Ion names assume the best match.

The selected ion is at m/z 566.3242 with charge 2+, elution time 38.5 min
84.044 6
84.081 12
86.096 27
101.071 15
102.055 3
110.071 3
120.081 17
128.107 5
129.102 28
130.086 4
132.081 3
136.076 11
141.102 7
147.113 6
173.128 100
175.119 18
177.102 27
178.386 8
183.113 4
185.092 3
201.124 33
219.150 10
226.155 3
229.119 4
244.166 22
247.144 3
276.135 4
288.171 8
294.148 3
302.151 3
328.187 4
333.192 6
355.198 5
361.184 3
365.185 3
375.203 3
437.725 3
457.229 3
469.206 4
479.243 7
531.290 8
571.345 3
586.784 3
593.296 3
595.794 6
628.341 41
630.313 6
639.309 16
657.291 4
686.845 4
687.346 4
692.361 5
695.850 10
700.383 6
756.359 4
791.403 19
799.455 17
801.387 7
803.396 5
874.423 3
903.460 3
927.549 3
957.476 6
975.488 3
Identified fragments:
147.113 y1 +K
244.166 y2 +P
571.345 y5 +VVE
700.383 y6 +E
799.455 y7 +V
927.549 y8 +K
333.192 b2 +(+57.02)-FK
129.102 y1-H2O
130.086 y1-NH3
226.155 y2-H2O
355.198 y3-H2O
177.102 a1
84.044 imm. E-H2O
84.081 imm. K-NH3
102.055 imm. E
120.081 imm. F
Candidate: (+57.02)-FKVEVVEPK - moderate
Measured neutral mass: 1130.634 Da

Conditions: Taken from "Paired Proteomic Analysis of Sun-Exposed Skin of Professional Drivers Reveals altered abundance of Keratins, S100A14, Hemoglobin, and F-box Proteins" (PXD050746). Species sampled: Homo sapiens. Sample conditions: material: facial skin (microdermabrasion sample). The protein sample was treated with trypsin for digestion. Instrument and fragmentation method: Orbitrap Fusion Lumos, HCD.